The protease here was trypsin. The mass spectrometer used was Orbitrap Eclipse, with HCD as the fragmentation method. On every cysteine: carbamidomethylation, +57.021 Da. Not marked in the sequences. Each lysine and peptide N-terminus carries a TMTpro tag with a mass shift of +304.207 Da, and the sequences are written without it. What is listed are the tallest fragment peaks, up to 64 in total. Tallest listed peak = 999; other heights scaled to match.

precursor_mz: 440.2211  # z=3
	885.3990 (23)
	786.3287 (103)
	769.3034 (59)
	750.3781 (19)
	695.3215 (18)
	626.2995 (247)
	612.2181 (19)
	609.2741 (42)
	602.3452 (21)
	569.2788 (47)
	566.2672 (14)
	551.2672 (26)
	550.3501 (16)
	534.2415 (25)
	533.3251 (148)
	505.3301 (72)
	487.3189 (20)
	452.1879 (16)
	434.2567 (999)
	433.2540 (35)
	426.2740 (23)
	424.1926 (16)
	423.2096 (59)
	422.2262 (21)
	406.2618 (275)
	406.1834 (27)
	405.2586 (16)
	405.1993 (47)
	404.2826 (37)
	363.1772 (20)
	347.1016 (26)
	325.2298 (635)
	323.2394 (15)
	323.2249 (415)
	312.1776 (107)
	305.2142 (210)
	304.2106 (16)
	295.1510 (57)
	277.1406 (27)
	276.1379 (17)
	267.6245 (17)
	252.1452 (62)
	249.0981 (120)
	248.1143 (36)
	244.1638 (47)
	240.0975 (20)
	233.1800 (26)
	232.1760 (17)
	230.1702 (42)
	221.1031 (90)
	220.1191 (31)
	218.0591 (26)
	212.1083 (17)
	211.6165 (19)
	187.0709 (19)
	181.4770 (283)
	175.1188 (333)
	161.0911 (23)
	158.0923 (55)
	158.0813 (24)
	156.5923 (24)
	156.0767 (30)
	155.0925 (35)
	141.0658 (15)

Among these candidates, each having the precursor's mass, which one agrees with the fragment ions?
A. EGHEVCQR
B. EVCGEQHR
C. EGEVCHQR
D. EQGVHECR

B (EVCGEQHR).

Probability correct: 99%
Assignments: 175.1188 -> y1+, 312.1776 -> y2+, 156.5923 -> y2++, 569.2788 -> y4+, 626.2995 -> y5+, 786.3287 -> y6+, 885.3990 -> y7+, 434.2567 -> b1+, 533.3251 -> b2+, 750.3781 -> b4+, 158.0923 -> y1-NH3+, 295.1510 -> y2-NH3+, 422.2262 -> y3-H2O+, 423.2096 -> y3-NH3+, 212.1083 -> y3-NH3++, 551.2672 -> y4-H2O+, 276.1379 -> y4-H2O++, 609.2741 -> y5-NH3+, 769.3034 -> y6-NH3+, 406.2618 -> a1+, 505.3301 -> a2+, 187.0709 -> GE internal, 218.0591 -> CG internal, 347.1016 -> CGE internal, 452.1879 -> GEQH internal, 305.2142 -> cleaved tag